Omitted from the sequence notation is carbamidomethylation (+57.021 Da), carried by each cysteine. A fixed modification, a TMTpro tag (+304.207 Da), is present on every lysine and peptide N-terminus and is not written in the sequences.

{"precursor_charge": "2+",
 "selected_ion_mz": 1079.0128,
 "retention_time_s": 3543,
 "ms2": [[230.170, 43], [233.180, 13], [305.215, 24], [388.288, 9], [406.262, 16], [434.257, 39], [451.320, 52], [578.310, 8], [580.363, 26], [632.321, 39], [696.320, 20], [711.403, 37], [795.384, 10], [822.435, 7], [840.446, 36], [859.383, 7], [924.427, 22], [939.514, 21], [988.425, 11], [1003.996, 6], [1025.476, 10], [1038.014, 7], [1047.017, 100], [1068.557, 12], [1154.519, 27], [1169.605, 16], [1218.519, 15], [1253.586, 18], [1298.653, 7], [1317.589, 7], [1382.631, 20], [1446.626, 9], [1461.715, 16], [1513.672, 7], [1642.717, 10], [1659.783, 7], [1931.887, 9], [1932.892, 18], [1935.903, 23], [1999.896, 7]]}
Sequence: EM[+15.9949]DYETEVEMEK (99%)
Formula: C79[13C]14H147N15[15N]4O34S2
Share of listed intensity explained: 82%
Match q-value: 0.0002
Protein: Nuclear pore complex protein Nup160 (NUP160, Q12769)
Taxon: Homo sapiens
Measured neutral mass: 2156.011 Da
Stretches of unproven order: M2-D3
Fragment annotation:
1047.017	precursor-CH4SO²⁺
451.320	y1
632.321	b3-CH4SO
434.257	b1
711.403	y3
840.446	y4
1154.519	b7-CH4SO
580.363	y2
305.215	cleaved tag
924.427	b5-CH4SO
939.514	y5
1382.631	b9-CH4SO
696.320	b3
1253.586	b8-CH4SO
406.262	a1
1461.715	y9
1169.605	y7
1218.519	b7
1068.557	y6
988.425	b5
1642.717	b11-CH4SO
795.384	b4-CH4SO
1025.476	b6-CH4SO
1446.626	b9
1659.783	y11-CH4SO
1317.589	b8
859.383	b4
822.435	y4-H2O
1298.653	y8
1513.672	b10-CH4SO

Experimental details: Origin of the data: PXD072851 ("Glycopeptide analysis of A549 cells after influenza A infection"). Enzyme: trypsin. Fragmentation technique: HCD.